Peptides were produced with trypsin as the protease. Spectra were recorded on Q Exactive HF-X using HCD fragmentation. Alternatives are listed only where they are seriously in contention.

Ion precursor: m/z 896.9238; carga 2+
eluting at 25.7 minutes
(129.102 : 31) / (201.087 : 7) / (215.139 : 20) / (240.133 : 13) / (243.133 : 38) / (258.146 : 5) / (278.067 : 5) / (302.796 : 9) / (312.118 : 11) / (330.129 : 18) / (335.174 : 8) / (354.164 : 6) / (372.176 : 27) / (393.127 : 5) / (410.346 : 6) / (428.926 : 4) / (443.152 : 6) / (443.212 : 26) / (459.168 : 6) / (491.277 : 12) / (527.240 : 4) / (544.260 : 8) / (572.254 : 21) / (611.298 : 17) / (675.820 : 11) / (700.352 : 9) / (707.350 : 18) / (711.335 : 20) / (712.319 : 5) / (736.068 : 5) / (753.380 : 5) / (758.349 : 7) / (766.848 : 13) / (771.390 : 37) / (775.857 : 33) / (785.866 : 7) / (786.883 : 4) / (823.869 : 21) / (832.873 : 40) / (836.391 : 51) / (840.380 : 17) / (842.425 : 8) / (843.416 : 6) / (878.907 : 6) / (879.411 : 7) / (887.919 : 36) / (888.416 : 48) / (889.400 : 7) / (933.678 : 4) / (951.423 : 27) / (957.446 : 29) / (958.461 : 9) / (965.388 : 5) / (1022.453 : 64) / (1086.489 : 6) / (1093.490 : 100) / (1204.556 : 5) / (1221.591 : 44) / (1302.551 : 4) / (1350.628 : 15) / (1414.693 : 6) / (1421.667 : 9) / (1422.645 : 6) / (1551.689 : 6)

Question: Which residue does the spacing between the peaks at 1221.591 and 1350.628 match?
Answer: The interval measures 129.037 and matches glutamate (E), residue mass 129.043.

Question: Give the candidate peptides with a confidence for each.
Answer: LEEAEKAADESERGMK (confidence 0.99)

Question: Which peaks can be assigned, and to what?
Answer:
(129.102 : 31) [y(1)-18] / (201.087 : 7) [internal EA] / (215.139 : 20) [a(2)] / (240.133 : 13) [internal EK-18] / (243.133 : 38) [b(2)] / (258.146 : 5) [internal EK] / (278.067 : 5) [?] / (302.796 : 9) [?] / (312.118 : 11) [internal EEA-18] / (330.129 : 18) [internal EEA] / (335.174 : 8) [y(3)] / (354.164 : 6) [b(3)-18] / (372.176 : 27) [b(3)] / (393.127 : 5) [?] / (410.346 : 6) [?] / (428.926 : 4) [?] / (443.152 : 6) [?] / (443.212 : 26) [b(4)] / (459.168 : 6) [internal EEAE] / (491.277 : 12) [y(4)] / (527.240 : 4) [?] / (544.260 : 8) [a(5)] / (572.254 : 21) [b(5)] / (611.298 : 17) [y(11)^2] / (675.820 : 11) [y(12)^2] / (700.352 : 9) [b(6)] / (707.350 : 18) [y(6)] / (711.335 : 20) [y(13)^2] / (712.319 : 5) [?] / (736.068 : 5) [?] / (753.380 : 5) [b(7)-18] / (758.349 : 7) [b(14)^2] / (766.848 : 13) [y(14)-18^2] / (771.390 : 37) [b(7)] / (775.857 : 33) [y(14)^2] / (785.866 : 7) [?] / (786.883 : 4) [?] / (823.869 : 21) [b(15)^2] / (832.873 : 40) [?] / (836.391 : 51) [y(7)] / (840.380 : 17) [y(15)^2] / (842.425 : 8) [b(8)] / (843.416 : 6) [?] / (878.907 : 6) [?] / (879.411 : 7) [?] / (887.919 : 36) [precursor-18^2] / (888.416 : 48) [precursor-17^2] / (889.400 : 7) [?] / (933.678 : 4) [?] / (951.423 : 27) [y(8)] / (957.446 : 29) [b(9)] / (958.461 : 9) [?] / (965.388 : 5) [?] / (1022.453 : 64) [y(9)] / (1086.489 : 6) [b(10)] / (1093.490 : 100) [y(10)] / (1204.556 : 5) [y(11)-17] / (1221.591 : 44) [y(11)] / (1302.551 : 4) [?] / (1350.628 : 15) [y(12)] / (1414.693 : 6) [?] / (1421.667 : 9) [y(13)] / (1422.645 : 6) [?] / (1551.689 : 6) [?]

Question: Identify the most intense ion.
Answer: m/z 1093.490: y(10), the last 10 residues (AADESERGMK), charge 1+.

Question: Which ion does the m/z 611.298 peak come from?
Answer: The m/z 611.298 peak is y(11)^2, meaning the last 11 residues (KAADESERGMK), charge 2+.